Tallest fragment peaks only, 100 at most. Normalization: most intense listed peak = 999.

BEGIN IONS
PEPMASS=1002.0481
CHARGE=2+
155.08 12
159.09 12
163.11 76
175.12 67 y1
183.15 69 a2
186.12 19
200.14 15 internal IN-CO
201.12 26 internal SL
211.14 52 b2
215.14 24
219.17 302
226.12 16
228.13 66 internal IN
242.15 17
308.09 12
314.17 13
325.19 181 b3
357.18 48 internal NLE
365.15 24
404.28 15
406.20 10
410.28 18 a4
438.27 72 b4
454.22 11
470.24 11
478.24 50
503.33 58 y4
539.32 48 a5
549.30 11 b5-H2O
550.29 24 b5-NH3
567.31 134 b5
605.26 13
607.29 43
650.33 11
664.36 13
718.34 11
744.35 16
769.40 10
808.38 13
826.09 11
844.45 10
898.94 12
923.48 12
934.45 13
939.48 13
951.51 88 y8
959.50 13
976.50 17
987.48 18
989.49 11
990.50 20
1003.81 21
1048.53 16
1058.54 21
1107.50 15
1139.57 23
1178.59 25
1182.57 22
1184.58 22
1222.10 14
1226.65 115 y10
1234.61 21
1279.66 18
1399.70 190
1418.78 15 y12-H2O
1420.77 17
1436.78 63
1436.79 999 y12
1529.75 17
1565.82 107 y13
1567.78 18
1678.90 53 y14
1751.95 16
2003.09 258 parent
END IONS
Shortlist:
1. PINLEPIFQGYIDSLKR (very high)
Modified residues: none
Elemental formula: C93H147N23O26
Theoretical neutral mass: 2002.0888 Da
Mass error: -3.6 ppm
Share of listed intensity explained: 64%
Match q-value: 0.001
Protein: Keratin, type II cytoskeletal 2 epidermal (KRT2, P35908)
Protein positions: 222-238
Observed mass: 2002.082 Da
Residues whose order the peaks leave open: P1-I2, P6-I7, F8-Q9, G10-D13, S14-K16

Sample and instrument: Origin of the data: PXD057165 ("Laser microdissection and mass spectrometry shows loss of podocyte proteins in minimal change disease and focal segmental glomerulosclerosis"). The sample material stems from Homo sapiens. Observational proteomic study comparing podocyte proteins in laser-microdissected glomeruli from kidney biopsies of adults with minimal change disease and primary focal segmental glomerulosclerosis against membranous nephropathy (proteinuric control) and time-zero kidney transplant biopsies (nonproteinuric control). Each case was processed and analysed separately by label-free LC-MS/MS. Conditions of this sample: material: kidney glomeruli (laser-microdissected, FFPE biopsy); clinical group: primary focal segmental glomerulosclerosis. The proteins had been digested by trypsin. Instrument used: Q Exactive.